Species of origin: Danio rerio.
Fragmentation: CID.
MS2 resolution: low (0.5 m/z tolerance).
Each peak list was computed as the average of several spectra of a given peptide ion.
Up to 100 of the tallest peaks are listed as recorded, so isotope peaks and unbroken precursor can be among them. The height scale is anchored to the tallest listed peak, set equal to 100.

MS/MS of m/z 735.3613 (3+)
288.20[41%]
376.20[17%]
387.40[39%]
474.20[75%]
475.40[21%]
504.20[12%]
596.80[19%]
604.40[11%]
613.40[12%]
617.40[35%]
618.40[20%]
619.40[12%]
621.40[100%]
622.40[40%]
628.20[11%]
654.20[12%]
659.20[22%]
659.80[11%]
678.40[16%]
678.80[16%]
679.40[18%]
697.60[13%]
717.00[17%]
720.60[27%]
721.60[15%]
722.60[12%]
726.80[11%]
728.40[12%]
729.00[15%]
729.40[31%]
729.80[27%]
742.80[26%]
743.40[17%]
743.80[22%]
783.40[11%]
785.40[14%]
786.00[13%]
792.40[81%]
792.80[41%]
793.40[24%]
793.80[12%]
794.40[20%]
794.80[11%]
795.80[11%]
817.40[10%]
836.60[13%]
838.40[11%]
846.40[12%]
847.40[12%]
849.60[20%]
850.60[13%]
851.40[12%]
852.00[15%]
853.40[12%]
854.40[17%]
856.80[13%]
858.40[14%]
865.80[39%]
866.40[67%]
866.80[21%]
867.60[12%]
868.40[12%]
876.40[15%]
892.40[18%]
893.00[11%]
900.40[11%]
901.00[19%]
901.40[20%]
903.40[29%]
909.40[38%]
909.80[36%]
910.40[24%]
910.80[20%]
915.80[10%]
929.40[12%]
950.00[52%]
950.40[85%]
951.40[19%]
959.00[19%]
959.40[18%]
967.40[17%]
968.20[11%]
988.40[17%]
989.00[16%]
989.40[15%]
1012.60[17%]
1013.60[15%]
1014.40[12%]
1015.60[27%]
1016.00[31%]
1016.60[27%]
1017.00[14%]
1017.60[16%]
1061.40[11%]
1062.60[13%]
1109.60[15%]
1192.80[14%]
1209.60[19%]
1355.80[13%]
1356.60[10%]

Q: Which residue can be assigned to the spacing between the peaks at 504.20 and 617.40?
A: A gap of 113.20 fits leucine or isoleucine (L/I), residue mass 113.08.

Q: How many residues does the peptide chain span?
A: Number of residues: 18.

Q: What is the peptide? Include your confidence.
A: DIFQLNDSQMYEVFSVIR
Probability: 99%

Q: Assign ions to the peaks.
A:
m/z 288.20: y2
m/z 376.20: b3
m/z 387.40: y3
m/z 474.20: y4
m/z 475.40: y4 isotope
m/z 504.20: b4
m/z 596.80: b10²⁺
m/z 604.40: y5-NH3
m/z 617.40: b5
m/z 621.40: y5
m/z 622.40: y5 isotope
m/z 678.40: b11²⁺
m/z 720.60: y6
m/z 721.60: y6 isotope
m/z 729.40: precursor-H2O³⁺
m/z 742.80: b12²⁺
m/z 792.40: b13²⁺
m/z 846.40: b7
m/z 849.60: y7
m/z 850.60: y7 isotope
m/z 865.80: b14²⁺
m/z 909.40: b15²⁺
m/z 950.00: b16-H2O²⁺
m/z 959.00: b16²⁺
m/z 1012.60: y8
m/z 1015.60: b17²⁺
m/z 1061.40: b9

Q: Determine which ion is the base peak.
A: m/z 621.40 is labelled y5, which refers to the last 5 residues (FSVIR), charge 1+.